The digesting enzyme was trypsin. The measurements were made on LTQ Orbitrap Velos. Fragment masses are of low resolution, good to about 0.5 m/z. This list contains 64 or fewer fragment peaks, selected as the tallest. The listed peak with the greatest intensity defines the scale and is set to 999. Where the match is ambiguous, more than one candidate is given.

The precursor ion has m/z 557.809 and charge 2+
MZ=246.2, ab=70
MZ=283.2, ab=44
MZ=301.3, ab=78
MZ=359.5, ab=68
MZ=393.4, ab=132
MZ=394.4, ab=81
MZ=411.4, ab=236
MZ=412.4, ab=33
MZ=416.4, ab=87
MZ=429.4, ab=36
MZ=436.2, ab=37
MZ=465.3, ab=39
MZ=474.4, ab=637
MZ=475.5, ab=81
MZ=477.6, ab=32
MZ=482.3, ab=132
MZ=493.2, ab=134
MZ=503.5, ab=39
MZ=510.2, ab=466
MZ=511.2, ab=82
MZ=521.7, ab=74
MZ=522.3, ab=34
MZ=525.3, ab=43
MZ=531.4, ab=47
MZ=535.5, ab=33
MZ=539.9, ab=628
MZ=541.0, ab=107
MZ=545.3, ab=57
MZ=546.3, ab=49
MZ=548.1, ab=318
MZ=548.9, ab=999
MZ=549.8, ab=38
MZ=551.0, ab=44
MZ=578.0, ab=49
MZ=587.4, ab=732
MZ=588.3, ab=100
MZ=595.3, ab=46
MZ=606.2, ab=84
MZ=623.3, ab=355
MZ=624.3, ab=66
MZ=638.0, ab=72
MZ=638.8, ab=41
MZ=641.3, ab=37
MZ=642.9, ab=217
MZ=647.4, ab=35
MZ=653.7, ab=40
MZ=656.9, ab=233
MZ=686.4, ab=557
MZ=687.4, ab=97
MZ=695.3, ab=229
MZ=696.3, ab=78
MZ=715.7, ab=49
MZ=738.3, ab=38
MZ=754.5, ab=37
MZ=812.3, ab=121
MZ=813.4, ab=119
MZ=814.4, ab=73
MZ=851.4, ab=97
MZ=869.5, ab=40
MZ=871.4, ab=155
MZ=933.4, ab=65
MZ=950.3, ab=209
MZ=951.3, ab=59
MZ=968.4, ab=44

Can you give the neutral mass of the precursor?
It is 1113.603 Da, since (m/z − 1.00728) × 2 gives that value.

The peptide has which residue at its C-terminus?
K (lysine).

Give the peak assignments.
mz,ion
246.2,y2
474.4,y4
587.4,y5
686.4,y6
871.4,y8
436.2,y8(2+)
493.2,y9(2+)
301.3,b3
641.3,b6
869.5,b8
283.2,b3-H2O
510.2,b5-H2O
623.3,b6-H2O
738.3,b7-H2O
851.4,b8-H2O
950.3,b9-H2O
548.9,p-H2O(2+)
475.5,y4+i
588.3,y5+i
687.4,y6+i

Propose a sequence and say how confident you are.
1) ENGQVIDIVK [99%]

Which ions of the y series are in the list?
y2, y4, y5, y6, y8 and y9.

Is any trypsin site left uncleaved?
None were missed.

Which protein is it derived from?
Vitellogenin (BEMITA_LOCUS6362, A0A9P0ABI0), residues 205 to 214; number of other genes with the same peptide: 2.

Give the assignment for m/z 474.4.
The ion at m/z 474.4 is y4, corresponding to the last 4 residues (DIVK), charge 1+.